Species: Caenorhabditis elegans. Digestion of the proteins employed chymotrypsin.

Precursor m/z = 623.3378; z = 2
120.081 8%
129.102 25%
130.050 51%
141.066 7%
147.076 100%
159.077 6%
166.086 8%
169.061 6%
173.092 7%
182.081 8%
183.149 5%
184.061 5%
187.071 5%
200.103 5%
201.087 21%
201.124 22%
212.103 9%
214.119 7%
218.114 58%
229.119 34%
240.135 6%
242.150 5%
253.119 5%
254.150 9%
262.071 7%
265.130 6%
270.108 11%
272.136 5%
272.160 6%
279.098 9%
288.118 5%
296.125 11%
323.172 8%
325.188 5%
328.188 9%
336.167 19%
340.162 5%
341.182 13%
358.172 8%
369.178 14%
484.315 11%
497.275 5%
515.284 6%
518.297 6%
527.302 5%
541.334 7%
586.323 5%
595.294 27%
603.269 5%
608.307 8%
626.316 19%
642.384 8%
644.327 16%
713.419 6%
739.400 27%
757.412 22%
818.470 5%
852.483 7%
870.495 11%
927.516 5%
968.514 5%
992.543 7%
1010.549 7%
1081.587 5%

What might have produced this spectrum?
EGTVKEILGTAQ - 99%

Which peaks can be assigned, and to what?
y1 (147.076) | y2 (218.114) | b2 (187.071) | b3 (288.118) | b5 (515.284) | b6 (644.327) | b7 (757.412) | b8 (870.495) | b9 (927.516) | y1-NH3 (130.050) | y2-H2O (200.103) | y2-NH3 (201.087) | y4-H2O (358.172) | b2-H2O (169.061) | b3-H2O (270.108) | b4-H2O (369.178) | b5-H2O (497.275) | b6-H2O (626.316) | b7-H2O (739.400) | b8-H2O (852.483) | b10-H2O (1010.549) | b11-H2O (1081.587) | a2 (159.077) | internal TA (173.092) | internal TV (201.124) | internal LGT-H2O (254.150) | internal LGT (272.160) | internal KEIL (484.315)

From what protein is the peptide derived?
Large ribosomal subunit protein uL11 (rpl-12, P61866), residues 126 to 137.